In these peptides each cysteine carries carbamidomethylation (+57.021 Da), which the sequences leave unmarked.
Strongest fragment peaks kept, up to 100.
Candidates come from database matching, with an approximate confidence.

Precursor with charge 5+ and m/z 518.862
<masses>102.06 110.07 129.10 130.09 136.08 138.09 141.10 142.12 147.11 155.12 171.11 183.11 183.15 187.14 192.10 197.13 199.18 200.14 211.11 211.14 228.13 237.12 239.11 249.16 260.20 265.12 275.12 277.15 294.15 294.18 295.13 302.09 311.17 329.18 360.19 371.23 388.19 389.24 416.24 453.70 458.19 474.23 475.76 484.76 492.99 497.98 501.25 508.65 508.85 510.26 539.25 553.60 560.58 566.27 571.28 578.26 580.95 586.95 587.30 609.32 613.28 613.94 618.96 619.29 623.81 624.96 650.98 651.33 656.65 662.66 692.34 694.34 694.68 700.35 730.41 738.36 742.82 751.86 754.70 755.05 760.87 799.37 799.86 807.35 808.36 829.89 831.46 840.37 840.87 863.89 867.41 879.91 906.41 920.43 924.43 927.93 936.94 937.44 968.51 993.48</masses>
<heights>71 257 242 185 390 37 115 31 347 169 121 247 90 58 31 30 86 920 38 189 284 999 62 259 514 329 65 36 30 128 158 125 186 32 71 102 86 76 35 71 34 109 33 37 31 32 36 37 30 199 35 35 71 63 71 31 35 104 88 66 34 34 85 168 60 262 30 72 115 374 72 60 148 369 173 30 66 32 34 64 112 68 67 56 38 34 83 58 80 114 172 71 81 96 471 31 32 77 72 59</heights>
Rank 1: NLTYILNTHHHYDHTGGNLELK - 99%
PTMs: none | Order taken from the database: N1-L2, T8-H9, Y12-D13, G16-L19
Matched peaks: [(147.11, "y1"), (260.20, "y2"), (389.24, "y3"), (730.41, "y7"), (831.46, "y8"), (416.24, "y8^2"), (968.51, "y9"), (484.76, "y9^2"), (623.81, "y11^2"), (692.34, "y12^2"), (760.87, "y13^2"), (879.91, "y15^2"), (586.95, "y15^3"), (936.94, "y16^2"), (624.96, "y16^3"), (993.48, "y17^2"), (662.66, "y17^3"), (700.35, "y18^3"), (754.70, "y19^3"), (228.13, "b2"), (329.18, "b3"), (129.10, "y1-H2O"), (130.09, "y1-NH3"), (371.23, "y3-H2O"), (475.76, "y9-H2O^2"), (751.86, "y13-H2O^2"), (927.93, "y16-H2O^2"), (211.11, "b2-NH3"), (311.17, "b3-H2O"), (474.23, "b4-H2O"), (200.14, "a2"), (237.12, "internal TY-CO"), (239.11, "internal TH"), (249.16, "internal YI-CO"), (265.12, "internal TY"), (275.12, "internal HH"), (277.15, "internal YI"), (102.06, "immonium E"), (110.07, "immonium H"), (136.08, "immonium Y")]

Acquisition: Sampled organism(s): Arabidopsis thaliana. Conditions of this sample: strain: Columbia-0; genotype: wild type. The digest was prepared with trypsin. Mass spectrometer: Q Exactive HF. Fragmentation method: HCD.